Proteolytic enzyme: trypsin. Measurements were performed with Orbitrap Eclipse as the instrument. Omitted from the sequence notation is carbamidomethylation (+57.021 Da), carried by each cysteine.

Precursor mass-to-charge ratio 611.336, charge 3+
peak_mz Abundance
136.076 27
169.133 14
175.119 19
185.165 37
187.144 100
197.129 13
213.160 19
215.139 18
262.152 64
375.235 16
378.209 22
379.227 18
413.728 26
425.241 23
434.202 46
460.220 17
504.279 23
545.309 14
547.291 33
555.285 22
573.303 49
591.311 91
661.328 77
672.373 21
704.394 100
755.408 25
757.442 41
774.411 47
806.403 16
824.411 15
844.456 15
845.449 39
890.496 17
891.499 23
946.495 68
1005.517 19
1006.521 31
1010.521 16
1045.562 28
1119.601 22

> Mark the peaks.
175.119  y1+
262.152  y2+
434.202  y4+
661.328  y6+
774.411  y7+
845.449  y8+
946.495  y9+
1045.562  y10+
215.139  b2+
197.129  b2-H2O+
187.144  a2+
185.165  internal LV-CO
213.160  internal LV
460.220  internal PAGSF
573.303  internal PAGSFL

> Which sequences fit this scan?
TIPAGSFLVTAINIGDSR
Probability: 0.99
Could also be: none

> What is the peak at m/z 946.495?
Ion y9+ is the peak at m/z 946.495: the last 9 residues (TAINIGDSR), charge 1+.